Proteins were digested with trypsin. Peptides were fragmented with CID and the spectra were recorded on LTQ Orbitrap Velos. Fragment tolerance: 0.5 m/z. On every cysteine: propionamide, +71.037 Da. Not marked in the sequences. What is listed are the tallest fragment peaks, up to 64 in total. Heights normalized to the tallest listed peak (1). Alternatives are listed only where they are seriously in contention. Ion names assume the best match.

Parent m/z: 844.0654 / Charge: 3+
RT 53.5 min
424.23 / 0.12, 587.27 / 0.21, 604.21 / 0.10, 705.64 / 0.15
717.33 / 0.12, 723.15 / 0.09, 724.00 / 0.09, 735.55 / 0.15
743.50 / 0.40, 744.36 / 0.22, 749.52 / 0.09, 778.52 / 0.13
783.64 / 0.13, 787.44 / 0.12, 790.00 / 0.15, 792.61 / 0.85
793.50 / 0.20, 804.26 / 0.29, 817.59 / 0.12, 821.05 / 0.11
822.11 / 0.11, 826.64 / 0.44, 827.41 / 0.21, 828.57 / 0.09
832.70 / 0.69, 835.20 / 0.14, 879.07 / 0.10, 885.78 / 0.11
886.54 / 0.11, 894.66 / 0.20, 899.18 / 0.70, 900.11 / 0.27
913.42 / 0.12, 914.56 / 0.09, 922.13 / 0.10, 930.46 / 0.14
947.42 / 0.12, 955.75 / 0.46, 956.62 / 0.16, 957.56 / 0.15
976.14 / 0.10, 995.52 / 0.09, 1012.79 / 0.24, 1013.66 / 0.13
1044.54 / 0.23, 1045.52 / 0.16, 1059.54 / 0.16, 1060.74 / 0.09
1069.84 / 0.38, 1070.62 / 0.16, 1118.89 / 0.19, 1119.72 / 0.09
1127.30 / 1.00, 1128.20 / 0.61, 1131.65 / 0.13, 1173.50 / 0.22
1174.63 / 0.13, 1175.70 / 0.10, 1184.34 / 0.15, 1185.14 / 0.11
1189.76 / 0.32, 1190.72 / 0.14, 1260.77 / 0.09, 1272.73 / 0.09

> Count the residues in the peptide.
23 residues long.

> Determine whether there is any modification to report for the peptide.
No, there is none to report.

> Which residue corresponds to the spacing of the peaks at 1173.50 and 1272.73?
Here the gap is 99.23, a match for valine (V) with its residue mass of 99.07.

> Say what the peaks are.
- 424.23: y4
- 743.50: y7
- 1044.54: y10
- 1173.50: y11
- 1272.73: y12
- 705.64: y13 2+
- 792.61: y15 2+
- 899.18: y17 2+
- 955.75: y18 2+
- 1012.79: y19 2+
- 1069.84: y20 2+
- 1127.30: y21 2+
- 1184.34: y22 2+
- 947.42: b8
- 787.44: b14 2+
- 894.66: b16 2+
- 604.21: b5-NH3
- 717.33: b6-NH3
- 930.46: b8-NH3
- 778.52: b14-H2O 2+
- 587.27: y5 or y11 2+
- 744.36: y7 M+1
- 1045.52: y10 M+1
- 1174.63: y11 M+1

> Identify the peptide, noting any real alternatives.
YNDNNLNVSSHVESLTGVYGGYK
Confidence in the match: 0.99
Lower-ranked matches: none in contention

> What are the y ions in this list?
y4, y7, y10, y11, y12, y13, y15, y17, y18, y19, y20, y21 and y22.

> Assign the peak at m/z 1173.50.
The identity of the m/z 1173.50 peak is y11: the last 11 residues (ESLTGVYGGYK), charge 1+.

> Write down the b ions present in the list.
b8, b14 and b16.